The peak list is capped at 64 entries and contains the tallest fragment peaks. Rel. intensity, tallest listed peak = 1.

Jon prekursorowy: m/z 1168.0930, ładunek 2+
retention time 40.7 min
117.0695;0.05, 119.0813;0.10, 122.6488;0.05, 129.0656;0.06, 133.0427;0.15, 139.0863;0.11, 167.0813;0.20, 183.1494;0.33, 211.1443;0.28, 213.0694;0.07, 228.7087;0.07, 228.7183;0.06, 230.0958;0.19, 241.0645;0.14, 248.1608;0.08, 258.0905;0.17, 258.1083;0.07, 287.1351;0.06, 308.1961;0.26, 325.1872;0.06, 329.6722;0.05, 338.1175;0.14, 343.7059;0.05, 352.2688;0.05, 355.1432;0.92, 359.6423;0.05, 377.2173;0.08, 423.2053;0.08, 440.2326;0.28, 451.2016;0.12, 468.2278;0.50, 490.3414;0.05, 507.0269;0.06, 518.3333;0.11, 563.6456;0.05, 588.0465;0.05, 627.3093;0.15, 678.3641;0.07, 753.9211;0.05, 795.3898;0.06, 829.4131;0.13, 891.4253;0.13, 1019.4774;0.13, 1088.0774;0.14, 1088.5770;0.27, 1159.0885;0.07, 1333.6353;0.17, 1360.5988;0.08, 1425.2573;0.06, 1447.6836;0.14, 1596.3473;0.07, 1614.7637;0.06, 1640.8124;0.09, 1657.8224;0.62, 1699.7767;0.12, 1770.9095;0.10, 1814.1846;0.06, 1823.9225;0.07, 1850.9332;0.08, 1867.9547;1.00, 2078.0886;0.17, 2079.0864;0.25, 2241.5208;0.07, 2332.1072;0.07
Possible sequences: {"C(cam)PPLPLPLNSNLQTYSTTYR": "99%"}
Mods: carbamidomethylation on C1
Elemental formula: C104H163N27O32S
Mass error: +1.6 ppm
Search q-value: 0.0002
Measured neutral mass: 2334.171 Da
Labelled peaks:
133.0427  a1
183.1494  int PL-CO
211.1443  int PL
230.0958  a2
258.0905  b2
308.1961  int PPL
325.1872  int PLN
355.1432  b3
440.2326  a4
468.2278  b4
518.3333  int PPLPL
627.3093  y5
678.3641  b6
829.4131  y14^2
891.4253  y7
1019.4774  y8
1088.0774  y19^2
1088.5770  y19^2 iso1
1159.0885  p-H2O^2
1333.6353  y11
1447.6836  y12
1657.8224  y14
1770.9095  y15
1850.9332  y16-NH3
1867.9547  y16
2078.0886  y18
2079.0864  y18 iso1

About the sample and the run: The digest was prepared with trypsin. Acquisition was done on Q Exactive.